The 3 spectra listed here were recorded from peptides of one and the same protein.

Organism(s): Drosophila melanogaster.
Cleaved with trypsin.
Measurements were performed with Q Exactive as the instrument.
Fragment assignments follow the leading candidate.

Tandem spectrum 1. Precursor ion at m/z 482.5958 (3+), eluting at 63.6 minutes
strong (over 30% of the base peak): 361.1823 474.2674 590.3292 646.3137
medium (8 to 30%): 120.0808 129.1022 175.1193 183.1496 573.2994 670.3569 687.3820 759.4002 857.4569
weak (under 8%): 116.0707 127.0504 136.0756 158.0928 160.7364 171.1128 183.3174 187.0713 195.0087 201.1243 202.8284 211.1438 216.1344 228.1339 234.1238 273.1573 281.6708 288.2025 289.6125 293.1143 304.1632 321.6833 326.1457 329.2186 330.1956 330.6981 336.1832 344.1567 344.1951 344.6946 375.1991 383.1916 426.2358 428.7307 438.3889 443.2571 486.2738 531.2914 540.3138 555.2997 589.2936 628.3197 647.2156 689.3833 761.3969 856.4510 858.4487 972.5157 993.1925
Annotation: 646.31 is y6, 474.27 is y4, 590.33 is b5, 361.18 is y3, 120.08 is immonium F, 175.12 is y1, 759.40 is y7, 573.30 is b5-NH3, 670.36 is b6-NH3, 183.15 is internal PI-CO, 687.38 is b6, 856.45 is y8, 589.29 is y5, 228.13 is internal LN, 972.52 is b9, 443.26 is b4, 216.13 is b2, 426.24 is b4-NH3, 383.19 is internal PIGD, 158.09 is y1-NH3, 344.16 is y3-NH3, 428.73 is y8++, 211.14 is internal PI, 304.16 is y2, 187.07 is internal GE, 344.20 is b6++, 329.22 is b3, 171.11 is internal IG
Sequence: SKLNFPIGDIGER (very strong, 98%)

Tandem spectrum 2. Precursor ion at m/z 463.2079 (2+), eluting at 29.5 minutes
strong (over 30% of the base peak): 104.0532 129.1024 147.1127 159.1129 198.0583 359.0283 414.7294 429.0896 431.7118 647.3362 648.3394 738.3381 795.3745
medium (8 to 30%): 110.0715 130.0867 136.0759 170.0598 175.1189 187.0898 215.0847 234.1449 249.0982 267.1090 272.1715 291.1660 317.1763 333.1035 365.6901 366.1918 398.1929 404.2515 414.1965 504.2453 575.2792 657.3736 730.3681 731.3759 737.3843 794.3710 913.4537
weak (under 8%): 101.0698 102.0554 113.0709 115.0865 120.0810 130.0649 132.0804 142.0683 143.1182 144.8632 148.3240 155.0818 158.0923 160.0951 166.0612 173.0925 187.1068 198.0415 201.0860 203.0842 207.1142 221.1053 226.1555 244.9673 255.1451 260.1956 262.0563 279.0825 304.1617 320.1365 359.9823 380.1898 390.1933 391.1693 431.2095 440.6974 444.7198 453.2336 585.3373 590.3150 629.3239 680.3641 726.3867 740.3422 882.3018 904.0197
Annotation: 647.34 is y7, 104.05 is immonium M, 129.10 is y1-H2O, 147.11 is y1, 291.17 is y3, 130.09 is y1-NH3, 404.25 is y4, 730.37 is y8-CH4SO, 215.08 is b2-CH4SO, 794.37 is y8, 234.14 is y2, 431.21 is precursor-CH4SO++, 629.32 is y7-H2O, 590.32 is y6, 279.08 is b2, 102.06 is immonium E
Sequence: MM[Oxidation]GGELGSK (very strong, 98%)

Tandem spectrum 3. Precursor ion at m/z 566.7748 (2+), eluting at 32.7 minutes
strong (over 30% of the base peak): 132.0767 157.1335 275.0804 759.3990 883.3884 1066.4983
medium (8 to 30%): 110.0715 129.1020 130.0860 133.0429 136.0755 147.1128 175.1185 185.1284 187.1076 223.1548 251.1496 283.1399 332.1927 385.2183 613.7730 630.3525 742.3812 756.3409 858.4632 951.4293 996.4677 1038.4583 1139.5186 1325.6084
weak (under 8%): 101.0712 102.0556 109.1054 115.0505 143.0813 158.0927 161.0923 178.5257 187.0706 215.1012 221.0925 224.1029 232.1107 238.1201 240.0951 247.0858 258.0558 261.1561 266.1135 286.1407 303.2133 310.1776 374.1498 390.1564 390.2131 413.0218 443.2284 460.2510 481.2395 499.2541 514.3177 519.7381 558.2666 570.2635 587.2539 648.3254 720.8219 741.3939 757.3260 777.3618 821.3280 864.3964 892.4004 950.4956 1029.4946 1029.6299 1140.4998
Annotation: 275.08 is b2, 759.40 is y7, 858.46 is y8, 129.10 is y1-H2O, 630.35 is y6, 147.11 is y1, 133.04 is immonium C(cam), 130.09 is y1-NH3, 332.19 is y3, 374.15 is b3, 741.39 is y7-H2O, 460.25 is y4, 286.14 is internal VEG, 558.27 is precursor-NH3++, 258.06 is b2-NH3, 261.16 is y2, 443.23 is y4-NH3, 247.09 is a2, 101.07 is immonium Q, 102.06 is immonium E
Sequence: NC[Carbamidomethyl]VEGLQANK (very strong, 99%)

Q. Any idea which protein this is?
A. fumarate hydratase (Fum2, Q9W3X5).

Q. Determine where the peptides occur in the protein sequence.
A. SKLNFPIGDIGER (67-79), MMGGELGSK (158-166), NCVEGLQANK (427-436).

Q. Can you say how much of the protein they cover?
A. 6% (32 of 503 residues).